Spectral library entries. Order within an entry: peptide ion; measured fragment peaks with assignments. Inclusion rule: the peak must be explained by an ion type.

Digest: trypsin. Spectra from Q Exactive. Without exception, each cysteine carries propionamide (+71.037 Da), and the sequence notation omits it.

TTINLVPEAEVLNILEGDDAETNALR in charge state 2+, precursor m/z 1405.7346
175.120, Intensität 22 [y1]
200.140, Intensität 25 [int(IN-CO)]
203.103, Intensität 22 [b2]
228.135, Intensität 88 [int(IN)]
298.177, Intensität 31 [b3-H2O]
327.203, Intensität 59 [int(NLV)]
329.182, Intensität 34 [int(TIN)]
341.219, Intensität 40 [int(INL)]
412.220, Intensität 52 [b4-H2O]
427.183, Intensität 35 [int(PEAE)]
430.230, Intensität 66 [b4]
515.320, Intensität 32 [a5]
525.304, Intensität 75 [b5-H2O]
526.292, Intensität 28 [b5-NH3]
543.315, Intensität 93 [b5]
574.332, Intensität 29 [y5]
624.373, Intensität 47 [b6-H2O]
639.335, Intensität 21 [int(PEAEVL)]
642.383, Intensität 43 [b6]
774.412, Intensität 66 [y7]
889.439, Intensität 45 [y8]
1061.488, Intensität 62 [y10]
1190.531, Intensität 42 [y11]
1303.616, Intensität 68 [y12]
1416.697, Intensität 21 [y13]
1530.744, Intensität 40 [y14]
1643.826, Intensität 33 [y15]
1742.902, Intensität 18 [y16]
2169.057, Intensität 100 [y20]
Posterior probability: 99%

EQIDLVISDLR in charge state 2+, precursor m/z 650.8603
102.056, Intensität 21 [a1]
175.119, Intensität 43 [y1]
201.123, Intensität 14 [int(IS)]
229.119, Intensität 23 [int(ID)]
240.098, Intensität 78 [b2-H2O]
241.079, Intensität 11 [b2-NH3]
258.109, Intensität 53 [b2]
288.203, Intensität 100 [y2]
353.183, Intensität 18 [b3-H2O]
468.209, Intensität 41 [b4-H2O]
490.265, Intensität 26 [y4]
603.348, Intensität 70 [y5]
702.417, Intensität 59 [y6]
815.503, Intensität 46 [y7]
930.527, Intensität 81 [y8]
1043.612, Intensität 58 [y9]
Posterior probability: 99%

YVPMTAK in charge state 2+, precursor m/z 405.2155
104.053, Intensität 15 [immonium M]
129.103, Intensität 31 [y1-H2O]
130.087, Intensität 15 [y1-NH3]
136.076, Intensität 100 [immonium Y]
147.113, Intensität 21 [y1]
201.105, Intensität 7 [int(PM-CO)]
218.150, Intensität 8 [y2]
229.100, Intensität 10 [int(PM)]
235.144, Intensität 51 [a2]
274.148, Intensität 9 [y5++]
319.198, Intensität 18 [y3]
330.148, Intensität 11 [int(PMT)]
450.241, Intensität 10 [y4]
529.278, Intensität 7 [y5-H2O]
547.292, Intensität 36 [y5]
Posterior probability: 98%

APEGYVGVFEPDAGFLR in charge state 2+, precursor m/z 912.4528
120.081, Intensität 19 [immonium F]
136.076, Intensität 20 [immonium Y]
141.102, Intensität 21 [a2]
169.097, Intensität 26 [b2]
175.119, Intensität 19 [y1]
187.071, Intensität 9 [int(EG)]
199.108, Intensität 8 [int(PE-CO)]
227.103, Intensität 22 [int(PE)]
256.166, Intensität 9 [int(VGV)]
284.125, Intensität 24 [int(PEG)]
288.203, Intensität 6 [y2]
298.140, Intensität 12 [b3]
355.160, Intensität 16 [b4]
447.186, Intensität 22 [int(PEGY)]
490.230, Intensität 47 [a5]
518.221, Intensität 23 [b5]
546.254, Intensität 11 [int(PEGYV)]
563.331, Intensität 53 [y5]
589.299, Intensität 21 [a6]
617.295, Intensität 13 [b6]
674.321, Intensität 9 [b7]
775.410, Intensität 50 [y7]
904.454, Intensität 20 [y8]
1051.522, Intensität 58 [y9]
1150.593, Intensität 16 [y10]
1207.612, Intensität 100 [y11]
1306.682, Intensität 44 [y12]
1526.767, Intensität 15 [y14]
1655.811, Intensität 8 [y15]
Posterior probability: 99%